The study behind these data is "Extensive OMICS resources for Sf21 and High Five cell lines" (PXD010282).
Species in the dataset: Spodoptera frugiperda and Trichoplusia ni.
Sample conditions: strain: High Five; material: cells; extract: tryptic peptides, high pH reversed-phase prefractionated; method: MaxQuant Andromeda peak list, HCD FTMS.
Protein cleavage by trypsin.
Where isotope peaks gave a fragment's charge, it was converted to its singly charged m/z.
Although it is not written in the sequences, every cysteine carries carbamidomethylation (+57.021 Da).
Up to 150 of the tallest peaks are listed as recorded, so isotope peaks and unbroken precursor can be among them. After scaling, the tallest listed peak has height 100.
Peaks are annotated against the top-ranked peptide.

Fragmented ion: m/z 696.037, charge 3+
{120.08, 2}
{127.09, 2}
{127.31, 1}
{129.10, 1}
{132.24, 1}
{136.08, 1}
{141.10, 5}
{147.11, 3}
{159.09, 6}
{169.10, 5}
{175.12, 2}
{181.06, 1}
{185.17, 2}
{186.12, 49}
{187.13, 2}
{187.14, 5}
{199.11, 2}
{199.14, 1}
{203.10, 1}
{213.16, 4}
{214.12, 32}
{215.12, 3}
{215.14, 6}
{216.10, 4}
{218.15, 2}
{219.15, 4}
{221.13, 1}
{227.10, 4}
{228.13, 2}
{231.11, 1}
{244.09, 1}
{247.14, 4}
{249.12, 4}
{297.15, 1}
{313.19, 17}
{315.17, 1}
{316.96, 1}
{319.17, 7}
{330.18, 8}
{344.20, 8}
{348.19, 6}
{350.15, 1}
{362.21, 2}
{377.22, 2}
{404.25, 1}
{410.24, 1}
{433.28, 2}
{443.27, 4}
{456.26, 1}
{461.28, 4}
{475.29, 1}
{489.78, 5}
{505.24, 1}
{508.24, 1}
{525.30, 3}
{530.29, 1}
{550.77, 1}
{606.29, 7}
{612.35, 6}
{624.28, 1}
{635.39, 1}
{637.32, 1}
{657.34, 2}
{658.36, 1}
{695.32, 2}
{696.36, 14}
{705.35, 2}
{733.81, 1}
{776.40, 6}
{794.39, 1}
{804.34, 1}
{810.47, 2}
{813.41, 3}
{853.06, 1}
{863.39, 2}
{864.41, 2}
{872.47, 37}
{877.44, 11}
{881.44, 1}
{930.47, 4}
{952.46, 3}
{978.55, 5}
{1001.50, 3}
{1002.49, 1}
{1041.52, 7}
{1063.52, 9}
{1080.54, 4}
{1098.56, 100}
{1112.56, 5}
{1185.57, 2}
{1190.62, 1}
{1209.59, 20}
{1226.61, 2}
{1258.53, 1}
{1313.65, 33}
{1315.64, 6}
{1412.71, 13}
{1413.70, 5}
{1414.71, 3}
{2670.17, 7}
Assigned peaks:
y1 +K 147.11
y2 +A 218.15
y4 +SV 404.25
y5 +A 475.29
y6 +H 612.35
y8 +PY 872.47
y9 +E 1001.50
y10 +P 1098.56
y11 +Q 1226.61
y12 +S 1313.65
y12^2+ 657.34
y13 +V 1412.71
b2 +NV 214.12
b3 +V 313.19
y1-H2O 129.10
y10-H2O 1080.54
y11-NH3 1209.59
a2 186.12
int. IV-CO 185.17
int. PE-CO 199.11
int. VV 199.14
int. IV 213.16
int. SQ 216.10
int. VF-CO 219.15
int. FT-CO 221.13
int. PE 227.10
int. FT-H2O 231.11
int. VF 247.14
int. FT 249.12
int. VSQ 315.17
int. VFT-H2O 330.18
int. FTI-H2O 344.20
int. VFT 348.19
int. FTI 362.21
int. VFTI 461.28
int. PEPYH 624.28
imm. F 120.08
imm. Y 136.08
a2 isotope 187.13
y13 isotope 1413.70
y13 2nd isotope 1414.71
Potential peptides:
#1 NVVFTIVSQPEPYHASVAK	confident
Modifications: none
Elemental formula: C96H148N24O28
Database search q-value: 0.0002
Protein match: Beta-1,3-glucosyltransferase isoform X2 (LOC113508822, A0A7E5X3H9)
Location: 25-43
Taxon: Trichoplusia ni
Neutral mass: 2085.089 Da